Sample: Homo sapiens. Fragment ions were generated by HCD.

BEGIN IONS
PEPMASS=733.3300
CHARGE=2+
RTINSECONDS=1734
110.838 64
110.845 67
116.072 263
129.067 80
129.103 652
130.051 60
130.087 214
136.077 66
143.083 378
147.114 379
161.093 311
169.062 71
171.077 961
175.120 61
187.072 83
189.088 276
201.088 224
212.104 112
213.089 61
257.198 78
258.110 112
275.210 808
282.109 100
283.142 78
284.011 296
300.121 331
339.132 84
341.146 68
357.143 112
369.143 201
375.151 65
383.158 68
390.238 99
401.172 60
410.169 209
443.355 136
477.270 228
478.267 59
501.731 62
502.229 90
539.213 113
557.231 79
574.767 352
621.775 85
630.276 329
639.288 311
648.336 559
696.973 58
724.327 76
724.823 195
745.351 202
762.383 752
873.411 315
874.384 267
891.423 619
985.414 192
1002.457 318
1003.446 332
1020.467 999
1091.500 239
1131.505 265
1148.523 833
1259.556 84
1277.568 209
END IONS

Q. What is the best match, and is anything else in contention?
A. STEGAEENGNSDKK
Posterior probability: 99%
Not ruled out: none

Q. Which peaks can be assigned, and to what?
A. 147.114 = y1 | 275.210 = y2 | 390.238 = y3 | 477.270 = y4 | 648.336 = y6 | 762.383 = y7 | 891.423 = y8 | 1020.467 = y9 | 1091.500 = y10 | 1148.523 = y11 | 574.767 = y11²⁺ | 1277.568 = y12 | 639.288 = y12²⁺ | 189.088 = b2 | 375.151 = b4 | 129.103 = y1-H2O | 130.087 = y1-NH3 | 257.198 = y2-H2O | 745.351 = y7-NH3 | 873.411 = y8-H2O | 1002.457 = y9-H2O | 1003.446 = y9-NH3 | 501.731 = y9-H2O²⁺ | 502.229 = y9-NH3²⁺ | 1131.505 = y11-NH3 | 1259.556 = y12-H2O | 171.077 = b2-H2O | 300.121 = b3-H2O | 357.143 = b4-H2O | 161.093 = a2 | 724.327 = precursor-H2O²⁺ | 129.067 = internal GA | 169.062 = internal EG-H2O | 187.072 = internal EG | 201.088 = internal AE | 258.110 = internal EGA

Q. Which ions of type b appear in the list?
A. b2 and b4.

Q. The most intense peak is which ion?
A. You are looking at y9 at m/z 1020.467, which corresponds to the last 9 residues (EENGNSDKK), charge 1+.